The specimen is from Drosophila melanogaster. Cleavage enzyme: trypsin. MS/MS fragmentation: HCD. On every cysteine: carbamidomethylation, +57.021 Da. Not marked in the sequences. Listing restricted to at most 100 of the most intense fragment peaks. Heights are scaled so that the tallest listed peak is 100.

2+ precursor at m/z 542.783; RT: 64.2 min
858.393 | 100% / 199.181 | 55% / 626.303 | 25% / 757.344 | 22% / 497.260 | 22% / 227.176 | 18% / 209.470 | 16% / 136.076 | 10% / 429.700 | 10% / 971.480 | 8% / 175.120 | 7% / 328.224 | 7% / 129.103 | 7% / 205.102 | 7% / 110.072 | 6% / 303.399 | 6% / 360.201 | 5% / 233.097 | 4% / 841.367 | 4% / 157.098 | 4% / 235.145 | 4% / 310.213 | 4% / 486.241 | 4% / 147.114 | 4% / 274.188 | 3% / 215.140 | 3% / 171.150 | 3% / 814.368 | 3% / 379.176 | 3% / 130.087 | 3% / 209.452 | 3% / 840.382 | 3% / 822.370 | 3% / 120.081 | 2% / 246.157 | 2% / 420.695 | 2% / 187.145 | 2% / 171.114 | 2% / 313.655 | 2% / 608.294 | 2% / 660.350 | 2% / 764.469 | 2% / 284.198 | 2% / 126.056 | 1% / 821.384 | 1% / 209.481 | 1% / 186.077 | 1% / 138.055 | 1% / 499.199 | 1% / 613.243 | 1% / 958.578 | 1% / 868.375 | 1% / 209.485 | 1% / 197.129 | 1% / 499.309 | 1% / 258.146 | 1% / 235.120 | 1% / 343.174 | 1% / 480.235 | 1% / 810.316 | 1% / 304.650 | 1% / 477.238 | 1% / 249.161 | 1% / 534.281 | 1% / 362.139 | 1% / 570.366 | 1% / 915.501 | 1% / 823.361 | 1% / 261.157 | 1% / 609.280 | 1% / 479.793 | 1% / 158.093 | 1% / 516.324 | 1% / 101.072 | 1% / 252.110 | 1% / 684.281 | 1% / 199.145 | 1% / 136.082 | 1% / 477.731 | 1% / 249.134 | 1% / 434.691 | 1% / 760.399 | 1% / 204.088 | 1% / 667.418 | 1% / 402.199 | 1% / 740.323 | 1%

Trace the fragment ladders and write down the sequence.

A precursor at m/z 542.783 with charge 2+ means a neutral mass of 1083.551 Da.

From the C-terminus, the y series, with water plus one proton (19.018) as its origin:
y1 175.120: +156.102 = R
y2 246.157: +71.037 = A
y3 360.201: +114.044 = N
y4 497.260: +137.059 = H
y5 626.303: +129.043 = E
y6 757.344: +131.041 = M
y7 858.393: +101.049 = T
y8 971.480: +113.087 = L/I
Between the last y ion and the whole peptide (MH+): 113.08 = L/I

b ions in order from the N-terminus, measured from a proton (1.007):
b2 227.176: +226.169 = maybe L/I + L/I
b3 328.224: +101.048 = T

Peptide matched to the spectrum: IITMEHNAR, computed mass 1083.550 Da. The steps do not tell L from I, so the letters chosen there are not shown by the ladders.

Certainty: secure
Labelled peaks:
ion	m/z
y1	175.120
y2	246.157
y3	360.201
y4	497.260
y4(2+)	249.134
y5	626.303
y5(2+)	313.655
y6	757.344
y6(2+)	379.176
y7	858.393
y7(2+)	429.700
y8	971.480
y8(2+)	486.241
b2	227.176
b3	328.224
y1-17	158.093
y3-17	343.174
y4-17	480.235
y5-18	608.294
y5-17	609.280
y5-18(2+)	304.650
y6-17	740.323
y7-18	840.382
y7-17	841.367
y7-18(2+)	420.695
y8-18(2+)	477.238
y8-17(2+)	477.731
b3-18	310.213
a2	199.181
int IT-28	187.145
int IT-18	197.129
int TM-28	205.102
int IT	215.140
int TM	233.097
int HN	252.110
int TME	362.139
int TMEH	499.199
immonium H	110.072